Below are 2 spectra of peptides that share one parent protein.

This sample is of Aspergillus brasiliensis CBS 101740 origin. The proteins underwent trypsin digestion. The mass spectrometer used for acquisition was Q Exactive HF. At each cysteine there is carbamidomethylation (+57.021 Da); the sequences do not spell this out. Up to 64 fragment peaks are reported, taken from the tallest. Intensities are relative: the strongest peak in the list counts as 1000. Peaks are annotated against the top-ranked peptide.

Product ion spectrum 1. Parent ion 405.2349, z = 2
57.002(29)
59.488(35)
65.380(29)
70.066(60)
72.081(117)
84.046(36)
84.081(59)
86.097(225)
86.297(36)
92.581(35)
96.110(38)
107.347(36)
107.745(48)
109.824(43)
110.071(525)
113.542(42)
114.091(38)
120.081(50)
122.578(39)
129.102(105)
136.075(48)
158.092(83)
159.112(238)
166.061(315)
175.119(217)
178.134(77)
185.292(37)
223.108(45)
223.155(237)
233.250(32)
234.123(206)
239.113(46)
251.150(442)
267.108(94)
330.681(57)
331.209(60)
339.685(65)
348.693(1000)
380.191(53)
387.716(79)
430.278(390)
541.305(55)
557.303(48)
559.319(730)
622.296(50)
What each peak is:
V immonium 72.081
L/I immonium 86.097
H immonium 110.071
y1-NH3 158.092
y1 175.119
a2 223.155
int HE-CO 239.113
b2 251.150
int HE 267.108
y3 331.209
y6-H2O²⁺ 339.685
y6²⁺ 348.693
b3 380.191
y4 430.278
y5-H2O 541.305
y5 559.319
Proposed sequence: LHEVGVR
How sure: 0.99

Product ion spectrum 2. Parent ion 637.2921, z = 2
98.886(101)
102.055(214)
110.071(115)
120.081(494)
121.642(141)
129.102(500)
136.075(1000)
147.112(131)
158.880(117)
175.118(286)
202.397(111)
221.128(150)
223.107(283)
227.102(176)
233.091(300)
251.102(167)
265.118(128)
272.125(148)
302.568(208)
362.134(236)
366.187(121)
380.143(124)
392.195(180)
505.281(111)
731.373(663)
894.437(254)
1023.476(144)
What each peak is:
E immonium 102.055
y1-H2O 129.102
Y immonium 136.075
y1 147.112
a2 223.107
int PE 227.102
b2-H2O 233.091
b2 251.102
b3-H2O 362.134
y6²⁺ 366.187
b3 380.143
y3 392.195
y4 505.281
y6 731.373
y7 894.437
y8 1023.476
Proposed sequence: YSEYPEINMK
How sure: 0.99

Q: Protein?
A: Pyruvate decarboxylase (ASPBRDRAFT_116396, A0A1L9UWP5).

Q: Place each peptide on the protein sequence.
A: LHEVGVR (24-30), YSEYPEINMK (327-336).

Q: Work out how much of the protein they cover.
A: 17 of 569 residues covered (3%).